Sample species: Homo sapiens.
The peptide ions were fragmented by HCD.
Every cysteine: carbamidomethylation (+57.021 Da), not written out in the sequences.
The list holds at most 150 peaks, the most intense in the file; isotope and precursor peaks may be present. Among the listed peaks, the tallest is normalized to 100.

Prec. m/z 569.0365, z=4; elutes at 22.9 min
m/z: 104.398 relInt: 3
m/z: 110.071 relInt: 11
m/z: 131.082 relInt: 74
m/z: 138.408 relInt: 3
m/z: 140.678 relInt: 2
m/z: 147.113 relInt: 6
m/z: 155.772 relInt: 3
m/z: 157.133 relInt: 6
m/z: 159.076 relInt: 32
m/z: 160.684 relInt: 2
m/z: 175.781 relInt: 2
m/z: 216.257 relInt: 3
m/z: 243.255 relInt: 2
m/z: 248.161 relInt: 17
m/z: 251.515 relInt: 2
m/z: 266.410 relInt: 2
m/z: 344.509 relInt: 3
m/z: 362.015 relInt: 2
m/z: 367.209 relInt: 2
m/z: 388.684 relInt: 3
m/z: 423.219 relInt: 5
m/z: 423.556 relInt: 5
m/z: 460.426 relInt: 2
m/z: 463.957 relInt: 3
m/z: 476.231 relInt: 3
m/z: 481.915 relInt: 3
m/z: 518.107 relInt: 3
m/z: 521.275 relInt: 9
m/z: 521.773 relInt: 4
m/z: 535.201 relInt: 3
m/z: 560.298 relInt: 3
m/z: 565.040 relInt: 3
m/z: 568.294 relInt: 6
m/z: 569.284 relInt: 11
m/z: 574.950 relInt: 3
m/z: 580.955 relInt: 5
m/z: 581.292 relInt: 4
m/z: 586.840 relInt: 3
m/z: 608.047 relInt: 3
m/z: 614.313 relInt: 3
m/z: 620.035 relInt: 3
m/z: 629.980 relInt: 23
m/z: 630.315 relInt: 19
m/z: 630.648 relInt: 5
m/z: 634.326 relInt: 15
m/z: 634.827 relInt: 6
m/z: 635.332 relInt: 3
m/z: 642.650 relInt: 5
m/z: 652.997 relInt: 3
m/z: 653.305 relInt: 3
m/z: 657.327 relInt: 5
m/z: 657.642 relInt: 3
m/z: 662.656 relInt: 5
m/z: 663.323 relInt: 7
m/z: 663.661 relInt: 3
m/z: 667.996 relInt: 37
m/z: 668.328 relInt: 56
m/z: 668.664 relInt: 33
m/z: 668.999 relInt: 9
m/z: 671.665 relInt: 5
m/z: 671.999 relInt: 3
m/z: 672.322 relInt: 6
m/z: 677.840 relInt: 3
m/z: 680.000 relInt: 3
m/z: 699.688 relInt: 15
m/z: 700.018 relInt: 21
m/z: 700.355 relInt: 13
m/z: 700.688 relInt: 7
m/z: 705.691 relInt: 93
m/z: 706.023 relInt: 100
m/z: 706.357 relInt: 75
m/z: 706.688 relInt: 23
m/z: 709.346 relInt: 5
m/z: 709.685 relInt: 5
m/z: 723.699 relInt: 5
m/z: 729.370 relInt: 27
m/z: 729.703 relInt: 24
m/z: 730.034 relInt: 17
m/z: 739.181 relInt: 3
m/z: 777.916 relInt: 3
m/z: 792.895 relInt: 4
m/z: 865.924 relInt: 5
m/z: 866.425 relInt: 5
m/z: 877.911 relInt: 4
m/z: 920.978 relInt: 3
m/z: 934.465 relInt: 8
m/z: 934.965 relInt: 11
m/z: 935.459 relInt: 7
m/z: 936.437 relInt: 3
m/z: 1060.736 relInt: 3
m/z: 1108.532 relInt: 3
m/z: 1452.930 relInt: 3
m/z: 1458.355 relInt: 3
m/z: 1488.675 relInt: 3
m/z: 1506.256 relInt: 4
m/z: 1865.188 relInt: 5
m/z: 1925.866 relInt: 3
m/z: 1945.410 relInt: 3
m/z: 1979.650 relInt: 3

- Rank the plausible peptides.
  SALNFRETSPEQRGSEVHTK
Chance of being right: 99%

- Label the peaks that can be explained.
  y1 (147.11) | y2 (248.16) | y9^2+ (521.28) | y11^2+ (634.33) | y11^3+ (423.22) | y12^2+ (677.84) | y15^3+ (580.96) | y16^3+ (629.98) | y17^3+ (668.00) | y18^3+ (705.69) | y19^3+ (729.37) | b2 (159.08) | y3-18 (367.21) | b12-17^2+ (672.32) | b17-17^2+ (936.44) | a2 (131.08) | imm. H (110.07) | y11^3+ isotope (423.56) | y9^2+ isotope (521.77) | y15^3+ isotope (581.29) | y16^3+ isotope (630.32) | y16^3+ 2nd isotope (630.65) | y11^2+ isotope (634.83) | y11^2+ 2nd isotope (635.33) | y17^3+ isotope (668.33) | y17^3+ 2nd isotope (668.66) | y17^3+ 3rd isotope (669.00) | y18^3+ isotope (706.02) | y18^3+ 2nd isotope (706.36) | y18^3+ 3rd isotope (706.69) | y19^3+ isotope (729.70) | y19^3+ 2nd isotope (730.03)

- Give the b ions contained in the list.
  b2.